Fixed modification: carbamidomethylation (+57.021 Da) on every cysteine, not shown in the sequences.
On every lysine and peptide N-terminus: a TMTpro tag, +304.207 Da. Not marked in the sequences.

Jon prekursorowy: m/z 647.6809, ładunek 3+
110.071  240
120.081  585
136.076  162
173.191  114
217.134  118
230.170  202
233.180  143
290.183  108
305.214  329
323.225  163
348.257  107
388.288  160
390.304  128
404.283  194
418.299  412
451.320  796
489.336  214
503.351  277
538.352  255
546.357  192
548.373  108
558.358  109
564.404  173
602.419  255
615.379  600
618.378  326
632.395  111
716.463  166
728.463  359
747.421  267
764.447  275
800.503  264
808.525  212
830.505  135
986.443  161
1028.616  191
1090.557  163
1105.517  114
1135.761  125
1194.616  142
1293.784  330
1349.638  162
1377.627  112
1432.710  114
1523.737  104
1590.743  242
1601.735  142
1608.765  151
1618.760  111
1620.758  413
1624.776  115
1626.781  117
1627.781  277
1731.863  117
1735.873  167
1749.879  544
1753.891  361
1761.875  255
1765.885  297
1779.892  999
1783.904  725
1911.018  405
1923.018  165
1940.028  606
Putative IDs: no confident match

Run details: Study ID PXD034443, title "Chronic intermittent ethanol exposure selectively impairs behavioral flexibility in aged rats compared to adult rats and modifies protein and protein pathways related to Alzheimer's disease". The origin of the sample is Rattus norvegicus. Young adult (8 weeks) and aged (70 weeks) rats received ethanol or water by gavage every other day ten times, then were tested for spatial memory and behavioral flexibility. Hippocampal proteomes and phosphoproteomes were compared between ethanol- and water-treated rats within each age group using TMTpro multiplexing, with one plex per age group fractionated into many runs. Recorded for this sample: material: hippocampus; time: aged (70 weeks old at start); tmt mix: ethanol gavage and water gavage rats; fraction: 7. Enzymatic digestion was performed using trypsin. The peptides were measured on Q Exactive HF.